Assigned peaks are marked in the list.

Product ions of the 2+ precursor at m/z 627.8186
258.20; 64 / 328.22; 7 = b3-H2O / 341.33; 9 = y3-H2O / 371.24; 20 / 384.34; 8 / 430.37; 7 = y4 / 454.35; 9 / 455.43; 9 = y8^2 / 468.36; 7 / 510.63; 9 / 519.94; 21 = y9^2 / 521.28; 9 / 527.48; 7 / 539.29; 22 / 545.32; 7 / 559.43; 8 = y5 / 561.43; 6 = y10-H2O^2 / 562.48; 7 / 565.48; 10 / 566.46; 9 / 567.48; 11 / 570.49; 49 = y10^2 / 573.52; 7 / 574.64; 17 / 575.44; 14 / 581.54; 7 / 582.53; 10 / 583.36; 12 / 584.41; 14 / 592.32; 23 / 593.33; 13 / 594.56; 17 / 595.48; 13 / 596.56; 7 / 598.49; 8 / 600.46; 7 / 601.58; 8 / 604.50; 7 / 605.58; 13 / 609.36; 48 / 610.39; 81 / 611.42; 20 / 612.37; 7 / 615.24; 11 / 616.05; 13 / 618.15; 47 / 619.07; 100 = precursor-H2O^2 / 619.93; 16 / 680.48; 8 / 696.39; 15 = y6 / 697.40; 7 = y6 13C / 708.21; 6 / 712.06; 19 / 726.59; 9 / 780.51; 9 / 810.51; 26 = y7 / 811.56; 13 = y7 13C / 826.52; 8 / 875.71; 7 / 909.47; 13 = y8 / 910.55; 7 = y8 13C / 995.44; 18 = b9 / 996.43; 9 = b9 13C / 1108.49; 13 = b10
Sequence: DTEVNHEAVIK (high, 99%)
Elemental formula: C53H87N15O20
Intensity explained: 32%
Backbone bonds with an ion: 9 of 10
Neutral mass: 1253.623 Da
Residues whose order the peaks leave open: A8-V9

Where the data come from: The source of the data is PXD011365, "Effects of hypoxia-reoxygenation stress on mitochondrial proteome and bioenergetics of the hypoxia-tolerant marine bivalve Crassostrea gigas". Organism: Magallana gigas. Sample conditions: material: gill mitochondria; extract: phosphoprotein-enriched mitochondrial proteins. The protease used was trypsin. Fragment masses are of low resolution, good to about 0.5 m/z.